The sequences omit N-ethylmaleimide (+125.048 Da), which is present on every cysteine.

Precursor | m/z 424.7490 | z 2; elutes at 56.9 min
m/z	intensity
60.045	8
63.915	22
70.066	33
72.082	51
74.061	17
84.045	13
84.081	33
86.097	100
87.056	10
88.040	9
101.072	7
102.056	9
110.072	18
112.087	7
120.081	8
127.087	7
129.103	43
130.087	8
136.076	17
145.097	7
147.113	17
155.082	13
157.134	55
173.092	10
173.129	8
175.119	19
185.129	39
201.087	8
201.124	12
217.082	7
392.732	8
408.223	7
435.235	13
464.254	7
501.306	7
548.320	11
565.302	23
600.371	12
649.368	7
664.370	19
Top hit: ALVTAVM(ox)K (prob. 99%)
Mods: oxidation on M7
Calculated mass: 847.4837 Da
Matched intensity: 66%
Protein: Integrator complex subunit 2 (IntS2, Q9VX31)
Position in protein: 1093-1100
Observed mass: 847.483 Da
Peaks accounted for:
147.113,y(1) +K
464.254,y(4) +AVM(ox)
565.302,y(5) +T
664.370,y(6) +V
185.129,b(2) +AL
129.103,y(1)-H2O
130.087,y(1)-NH3
501.306,y(5)-CH4SO
600.371,y(6)-CH4SO
157.134,a(2)
145.097,internal TA-CO
155.082,internal TA-H2O
173.092,internal TA
173.129,internal VT-CO
201.124,internal VT
72.082,Imm-V
74.061,Imm-T
84.081,Imm-K-NH3
86.097,Imm-L/I

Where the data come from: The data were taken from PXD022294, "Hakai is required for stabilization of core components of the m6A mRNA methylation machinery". Species of origin: Drosophila melanogaster. Recorded for this sample: strain: S2R+; material: cells; genotype: control knockdown (lacZ dsRNA). For digestion, trypsin was used. MS/MS on Q Exactive Plus, fragmentation by HCD.